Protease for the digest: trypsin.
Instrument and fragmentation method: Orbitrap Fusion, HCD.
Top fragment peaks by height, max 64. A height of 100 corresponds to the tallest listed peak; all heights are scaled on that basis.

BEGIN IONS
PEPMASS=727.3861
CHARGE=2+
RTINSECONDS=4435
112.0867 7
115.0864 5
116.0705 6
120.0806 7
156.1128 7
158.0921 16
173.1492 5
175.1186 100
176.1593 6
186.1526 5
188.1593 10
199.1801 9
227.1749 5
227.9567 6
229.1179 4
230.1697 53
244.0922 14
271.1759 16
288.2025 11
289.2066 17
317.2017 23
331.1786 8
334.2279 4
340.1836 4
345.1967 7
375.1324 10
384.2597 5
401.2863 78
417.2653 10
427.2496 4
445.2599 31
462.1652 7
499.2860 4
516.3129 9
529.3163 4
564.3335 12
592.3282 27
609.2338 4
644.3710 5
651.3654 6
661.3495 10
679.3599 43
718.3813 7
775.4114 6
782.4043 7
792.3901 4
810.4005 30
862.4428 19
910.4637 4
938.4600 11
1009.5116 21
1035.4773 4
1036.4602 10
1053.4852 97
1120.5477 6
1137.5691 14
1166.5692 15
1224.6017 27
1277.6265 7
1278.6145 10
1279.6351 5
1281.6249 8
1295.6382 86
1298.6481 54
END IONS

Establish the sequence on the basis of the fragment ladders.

The precursor sits at m/z 727.3861 with charge 2+, so the neutral mass is 1452.758 Da.

In the y series, reading runs from the C-terminus and begins at water plus a proton (19.018):
y1 175.1186: +156.1008 = R
y2 288.2025: +113.0839 = L/I
y3 401.2863: +113.0838 = L/I
y4 516.3129: +115.0266 = D
y5 644.3710: +128.0581 = Q
y6 775.4114: +131.0404 = M
y7 862.4428: +87.0314 = S
y8 1009.5116: +147.0688 = F
y9 1137.5691: +128.0575 = Q
Remaining mass between the last y ion and MH+: 316.20 = S with the terminal +229.16

b series, read from the N-terminus, starting from a proton (1.007):
b1 317.2017: +316.1944 = S with the terminal +229.16
b2 445.2599: +128.0582 = Q
b3 592.3282: +147.0683 = F
b4 679.3599: +87.0317 = S
b5 810.4005: +131.0406 = M
b6 938.4600: +128.0595 = Q
b7 1053.4852: +115.0252 = D
b8 1166.5692: +113.0840 = L/I
From the end of the b ladder to the whole peptide (MH+, less water): 269.19 = a mass that would fit L/I + R

So the match is [+229.1629]-SQFSMQDLLR, and its mass works out to 1452.760 Da. These steps cannot tell L from I.

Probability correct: 99%
Annotated peaks:
mz,ion
175.12,y1 +R
288.20,y2 +L
401.29,y3 +L
516.31,y4 +D
644.37,y5 +Q
775.41,y6 +M
862.44,y7 +S
1009.51,y8 +F
1137.57,y9 +Q
317.20,b1 +[+229.1629]-S
445.26,b2 +Q
592.33,b3 +F
679.36,b4 +S
810.40,b5 +M
938.46,b6 +Q
1053.49,b7 +D
1166.57,b8 +L
158.09,y1-17
271.18,y2-17
384.26,y3-17
499.29,y4-17
1120.55,y9-17
427.25,b2-18
661.35,b4-18
792.39,b5-18
1035.48,b7-18
1036.46,b7-17
289.21,a1
417.27,a2
564.33,a3
651.37,a4
782.40,a5
910.46,a6
718.38,p-18^2
199.18,internal LL-28
227.17,internal LL
229.12,internal DL
244.09,internal QD
375.13,internal MQD
462.17,internal SMQD
112.09,immonium R-17
120.08,immonium F
230.17,intact tag